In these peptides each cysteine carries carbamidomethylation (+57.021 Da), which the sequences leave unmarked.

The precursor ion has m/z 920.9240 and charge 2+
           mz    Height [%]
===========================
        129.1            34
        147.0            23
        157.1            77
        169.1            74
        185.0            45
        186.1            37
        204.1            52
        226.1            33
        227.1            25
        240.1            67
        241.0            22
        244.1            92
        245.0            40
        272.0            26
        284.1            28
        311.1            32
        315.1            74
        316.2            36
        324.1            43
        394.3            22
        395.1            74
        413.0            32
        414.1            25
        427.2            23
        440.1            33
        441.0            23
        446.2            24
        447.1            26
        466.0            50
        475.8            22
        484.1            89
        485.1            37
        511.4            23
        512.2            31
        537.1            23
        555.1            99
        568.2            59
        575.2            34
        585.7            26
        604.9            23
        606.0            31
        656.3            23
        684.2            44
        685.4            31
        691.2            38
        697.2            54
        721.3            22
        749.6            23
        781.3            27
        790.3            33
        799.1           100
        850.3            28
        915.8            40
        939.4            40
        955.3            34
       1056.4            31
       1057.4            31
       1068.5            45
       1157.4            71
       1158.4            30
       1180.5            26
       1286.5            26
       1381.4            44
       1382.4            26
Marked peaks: 147.0 [y1 +K]; 244.1 [y2 +P]; 315.1 [y3 +A]; 511.4 [y5 +PV]; 568.2 [y6 +G]; 697.2 [y7 +E]; 955.3 [y9 +EE]; 1056.4 [y10 +T]; 1157.4 [y11 +T]; 1286.5 [y12 +E]; 799.1 [y16^2+]; 413.0 [b4]; 484.1 [b5 +A]; 555.1 [b6 +A]; 684.2 [b7 +E]; 129.1 [y1-H2O]; 226.1 [y2-H2O]; 324.1 [b3-H2O]; 395.1 [b4-H2O]; 537.1 [b6-H2O]; 656.3 [a7]; 485.1 [b5 isotope]; 1158.4 [y11 isotope]
First choice: EDPAAAETTEEEGPVAPK - 0.99
Mass error: -2.2 ppm | Protein match: NuA4 complex subunit EAF3 homolog (MRG15, Q9Y0I1) | Location: 189-206 | Protein's organism: Drosophila melanogaster | Order not fixed by the main ion series: E1-D2, P3-A4, P14-V15

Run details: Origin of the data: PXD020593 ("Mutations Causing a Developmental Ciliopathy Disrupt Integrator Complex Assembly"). The study's record names Drosophila melanogaster and Homo sapiens. Cleaved with trypsin. Instrument: Orbitrap Fusion. Fragment masses are of low resolution, good to about 0.5 m/z.